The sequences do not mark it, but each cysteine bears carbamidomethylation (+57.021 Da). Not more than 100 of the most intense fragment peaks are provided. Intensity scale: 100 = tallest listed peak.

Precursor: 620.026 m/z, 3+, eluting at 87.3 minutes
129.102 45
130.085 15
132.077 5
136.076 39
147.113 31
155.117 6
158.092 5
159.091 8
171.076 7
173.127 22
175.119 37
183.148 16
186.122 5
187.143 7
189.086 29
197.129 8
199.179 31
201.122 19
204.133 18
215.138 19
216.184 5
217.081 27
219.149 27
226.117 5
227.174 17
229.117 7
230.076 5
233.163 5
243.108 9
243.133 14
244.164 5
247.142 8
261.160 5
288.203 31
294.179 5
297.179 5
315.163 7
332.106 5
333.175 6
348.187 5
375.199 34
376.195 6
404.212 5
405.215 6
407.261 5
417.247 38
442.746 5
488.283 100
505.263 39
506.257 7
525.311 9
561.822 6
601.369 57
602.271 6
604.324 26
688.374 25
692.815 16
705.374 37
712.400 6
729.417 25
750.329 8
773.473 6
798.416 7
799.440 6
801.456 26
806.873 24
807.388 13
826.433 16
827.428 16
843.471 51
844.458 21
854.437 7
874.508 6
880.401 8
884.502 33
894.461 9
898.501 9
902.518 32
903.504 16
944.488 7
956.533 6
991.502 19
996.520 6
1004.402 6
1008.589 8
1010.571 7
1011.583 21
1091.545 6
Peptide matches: unknown

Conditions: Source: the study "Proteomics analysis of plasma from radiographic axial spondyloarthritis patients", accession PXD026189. Organism of origin: Homo sapiens. Sample details: material: depleted plasma; treatment: adalimumab; clinical group: axial spondyloarthritis, non-responder. Proteins were proteolysed with trypsin. The data come from Q Exactive HF.